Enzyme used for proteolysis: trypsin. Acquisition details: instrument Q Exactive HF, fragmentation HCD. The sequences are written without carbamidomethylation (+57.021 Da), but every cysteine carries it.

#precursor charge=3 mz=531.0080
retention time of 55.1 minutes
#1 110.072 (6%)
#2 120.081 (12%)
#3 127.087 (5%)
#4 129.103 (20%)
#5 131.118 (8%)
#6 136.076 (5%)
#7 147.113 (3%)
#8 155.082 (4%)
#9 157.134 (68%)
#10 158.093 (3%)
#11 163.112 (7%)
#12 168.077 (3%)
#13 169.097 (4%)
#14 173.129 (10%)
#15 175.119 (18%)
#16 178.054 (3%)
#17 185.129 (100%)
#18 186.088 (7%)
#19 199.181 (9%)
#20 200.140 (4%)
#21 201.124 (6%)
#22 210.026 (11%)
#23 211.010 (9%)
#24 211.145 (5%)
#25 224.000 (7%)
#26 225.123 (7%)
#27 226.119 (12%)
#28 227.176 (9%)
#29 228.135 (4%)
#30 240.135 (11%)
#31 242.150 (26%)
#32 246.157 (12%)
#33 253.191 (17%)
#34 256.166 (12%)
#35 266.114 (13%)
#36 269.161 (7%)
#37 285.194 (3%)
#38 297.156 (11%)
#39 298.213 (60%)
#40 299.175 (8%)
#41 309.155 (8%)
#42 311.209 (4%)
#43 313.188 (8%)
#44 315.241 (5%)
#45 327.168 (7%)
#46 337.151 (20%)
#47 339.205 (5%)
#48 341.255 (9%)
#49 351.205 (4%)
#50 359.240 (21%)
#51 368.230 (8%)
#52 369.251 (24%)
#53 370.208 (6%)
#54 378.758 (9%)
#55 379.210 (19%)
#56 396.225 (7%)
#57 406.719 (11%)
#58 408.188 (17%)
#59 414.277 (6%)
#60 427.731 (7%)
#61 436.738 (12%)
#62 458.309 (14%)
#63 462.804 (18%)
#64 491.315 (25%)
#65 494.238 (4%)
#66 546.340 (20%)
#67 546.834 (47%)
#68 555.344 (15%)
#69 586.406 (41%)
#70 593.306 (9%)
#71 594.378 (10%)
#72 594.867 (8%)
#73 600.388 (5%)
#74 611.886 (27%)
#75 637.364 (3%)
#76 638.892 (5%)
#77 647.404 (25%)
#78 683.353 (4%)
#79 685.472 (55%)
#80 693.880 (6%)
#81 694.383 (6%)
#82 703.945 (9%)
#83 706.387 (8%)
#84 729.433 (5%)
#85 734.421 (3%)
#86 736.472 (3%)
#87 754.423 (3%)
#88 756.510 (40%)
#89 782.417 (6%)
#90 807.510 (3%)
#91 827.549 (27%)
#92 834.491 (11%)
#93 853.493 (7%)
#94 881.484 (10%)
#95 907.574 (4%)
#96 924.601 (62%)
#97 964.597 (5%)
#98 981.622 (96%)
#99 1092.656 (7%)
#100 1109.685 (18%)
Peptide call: ALLALQGPAAVKVLAR
Certainty: 0.99
Chemical formula: C73H131N21O18 | Precursor error: +2.6 ppm | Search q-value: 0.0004 | Observed mass: 1590.002 Da | Residues whose order the peaks leave open: A1-L2
Peak labels: 127.09 -> int GP-CO, 155.08 -> int GP, 157.13 -> a2, 158.09 -> y1-NH3, 169.10 -> int PA, 175.12 -> y1, 185.13 -> b2, 186.09 -> int QG, 199.18 -> int LL-CO, 226.12 -> int GPA, 227.18 -> int LL, 240.14 -> int PAA, 242.15 -> int LQ, 246.16 -> y2, 285.19 -> y5-NH3++, 297.16 -> int GPAA, 298.21 -> b3, 313.19 -> int ALQ, 339.21 -> int PAAV, 341.26 -> a4, 359.24 -> y3, 369.25 -> b4, 370.21 -> int ALQG, 378.76 -> y7++, 396.23 -> int LQGP, 414.28 -> y8++, 458.31 -> y4, 462.80 -> y9++, 491.32 -> y10++, 546.83 -> y11-NH3++, 555.34 -> y11++, 586.41 -> y5, 611.89 -> y12++, 638.89 -> y13-NH3++, 647.40 -> y13++, 685.47 -> y6, 703.95 -> y14++, 756.51 -> y7, 827.55 -> y8, 907.57 -> y9-NH3, 924.60 -> y9, 964.60 -> y10-NH3, 981.62 -> y10, 1092.66 -> y11-NH3, 1109.69 -> y11